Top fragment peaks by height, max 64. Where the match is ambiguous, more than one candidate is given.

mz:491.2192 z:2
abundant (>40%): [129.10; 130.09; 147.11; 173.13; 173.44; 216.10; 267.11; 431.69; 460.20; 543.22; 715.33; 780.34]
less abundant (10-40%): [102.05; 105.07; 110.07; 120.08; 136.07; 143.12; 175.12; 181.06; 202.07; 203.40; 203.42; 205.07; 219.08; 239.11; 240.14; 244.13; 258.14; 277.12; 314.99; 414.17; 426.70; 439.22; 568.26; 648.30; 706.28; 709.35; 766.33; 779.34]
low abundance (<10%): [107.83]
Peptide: [+27.9949]-THFEYEK
Estimated confidence: 60%
Other contenders: T[+27.9949]HFEYEK (30%)
The site of the modification is ambiguous.
Source protein: Tight junction protein 1 (Tjp1, P39447)
Marked peaks (top candidate):
* 267.11 = b2+
* 129.10 = y1-H2O+
* 130.09 = y1-NH3+
* 147.11 = y1+
* 543.22 = b4+
* 715.33 = y5+
* 110.07 = imm H
* 239.11 = a2+
* 136.07 = imm Y
* 414.17 = b3+
* 426.70 = y6++
* 258.14 = y2-H2O+
* 120.08 = imm F
* 102.05 = a1+
* 439.22 = y3+
* 568.26 = y4+
* 706.28 = b5+
* 277.12 = internal FE

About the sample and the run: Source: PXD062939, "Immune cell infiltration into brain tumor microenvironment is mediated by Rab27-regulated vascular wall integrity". Sample origin: Mus musculus. Recorded for this sample: genotype: Rab27a/b double heterozygous; time: 3 months of age. Proteolysis: trypsin. Spectrometer: Orbitrap Fusion.